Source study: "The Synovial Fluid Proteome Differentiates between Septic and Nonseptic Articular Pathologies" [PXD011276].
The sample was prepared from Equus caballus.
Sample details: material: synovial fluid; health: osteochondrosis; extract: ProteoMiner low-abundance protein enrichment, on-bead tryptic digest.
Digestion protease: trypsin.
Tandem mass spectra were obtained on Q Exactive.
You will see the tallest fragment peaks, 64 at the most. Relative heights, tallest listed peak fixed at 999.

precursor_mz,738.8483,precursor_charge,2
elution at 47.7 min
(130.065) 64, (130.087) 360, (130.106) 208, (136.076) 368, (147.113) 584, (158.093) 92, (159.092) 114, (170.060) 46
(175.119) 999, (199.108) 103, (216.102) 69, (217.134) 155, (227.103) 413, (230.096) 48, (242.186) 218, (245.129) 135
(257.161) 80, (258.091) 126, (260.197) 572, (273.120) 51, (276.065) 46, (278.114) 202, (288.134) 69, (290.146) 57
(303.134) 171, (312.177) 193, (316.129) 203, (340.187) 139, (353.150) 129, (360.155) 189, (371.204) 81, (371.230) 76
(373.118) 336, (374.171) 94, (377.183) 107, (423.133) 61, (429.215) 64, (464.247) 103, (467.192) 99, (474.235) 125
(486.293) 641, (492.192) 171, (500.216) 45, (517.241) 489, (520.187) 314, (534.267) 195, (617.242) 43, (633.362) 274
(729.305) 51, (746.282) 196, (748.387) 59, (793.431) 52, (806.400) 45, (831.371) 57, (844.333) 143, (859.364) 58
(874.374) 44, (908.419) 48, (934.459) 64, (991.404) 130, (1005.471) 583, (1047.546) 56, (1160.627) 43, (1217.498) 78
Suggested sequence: C[+39.9949]SLKPC[+57.0215]DFPEIK [leaning, 70%]
Precursor neutral mass: 1475.682 Da
Assignments:
  130.087 y1-NH3
  147.113 y1
  242.186 y2-H2O
  260.197 y2
  316.129 a3
  340.187 internal PEI
  360.155 internal DFP
  371.230 y3-H2O
  373.118 internal PC[+57.0215]D
  374.171 internal FPE
  423.133 internal C[+57.0215]DF
  486.293 y4
  520.187 internal PC[+57.0215]DF
  617.242 internal PC[+57.0215]DFP
  633.362 y5
  729.305 b6
  746.282 internal PC[+57.0215]DFPE
  748.387 y6
  844.333 b7
  908.419 y7
  991.404 b8
  1005.471 y8
  1217.498 b10